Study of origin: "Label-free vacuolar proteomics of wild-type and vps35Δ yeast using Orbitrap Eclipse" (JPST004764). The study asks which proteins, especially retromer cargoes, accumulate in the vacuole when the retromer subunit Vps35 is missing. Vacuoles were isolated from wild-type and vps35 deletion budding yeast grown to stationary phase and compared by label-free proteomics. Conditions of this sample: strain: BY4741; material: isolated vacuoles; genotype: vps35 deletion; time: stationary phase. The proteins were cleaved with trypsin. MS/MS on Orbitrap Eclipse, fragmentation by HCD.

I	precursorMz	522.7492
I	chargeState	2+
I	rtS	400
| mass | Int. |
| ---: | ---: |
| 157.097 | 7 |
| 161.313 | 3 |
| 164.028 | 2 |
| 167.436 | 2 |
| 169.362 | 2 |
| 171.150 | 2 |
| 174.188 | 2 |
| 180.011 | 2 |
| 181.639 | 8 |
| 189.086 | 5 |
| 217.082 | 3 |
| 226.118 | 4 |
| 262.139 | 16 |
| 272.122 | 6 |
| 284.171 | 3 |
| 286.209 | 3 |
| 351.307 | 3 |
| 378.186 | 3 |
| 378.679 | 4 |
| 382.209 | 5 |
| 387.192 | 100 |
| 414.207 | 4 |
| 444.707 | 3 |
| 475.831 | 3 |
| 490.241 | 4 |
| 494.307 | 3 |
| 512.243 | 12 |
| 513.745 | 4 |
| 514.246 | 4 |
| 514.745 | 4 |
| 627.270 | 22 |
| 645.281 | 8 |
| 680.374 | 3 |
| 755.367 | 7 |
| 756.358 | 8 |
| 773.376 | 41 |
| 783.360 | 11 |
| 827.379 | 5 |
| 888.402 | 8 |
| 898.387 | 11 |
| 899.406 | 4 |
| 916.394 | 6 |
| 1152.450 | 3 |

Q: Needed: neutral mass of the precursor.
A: It is 1043.484 Da, since (m/z − 1.00728) × 2 gives that value.

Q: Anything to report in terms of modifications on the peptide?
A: No modification to report.

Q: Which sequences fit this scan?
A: GVDPREEDK
Conf.: 95%

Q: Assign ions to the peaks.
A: y2 at 262.14, y6 at 773.38, y6^2 at 387.19, y7 at 888.40, y7^2 at 444.71, b2 at 157.10, b3 at 272.12, b7 at 783.36, b8 at 898.39, y6-H2O at 755.37, y6-H2O^2 at 378.19, y6-NH3^2 at 378.68, precursor-H2O^2 at 513.75, internal PREE at 512.24, internal PREED at 627.27, precursor-H2O^2 iso1 at 514.25, precursor-H2O^2 iso2 at 514.75

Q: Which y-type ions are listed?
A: y2, y6 and y7.

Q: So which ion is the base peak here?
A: The ion y6^2 gives the peak at m/z 387.192; it corresponds to the last 6 residues (PREEDK), charge 2+.

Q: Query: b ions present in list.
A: b2, b3, b7 and b8.

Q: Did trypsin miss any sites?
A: Missed cleavage count: 1; located after R5.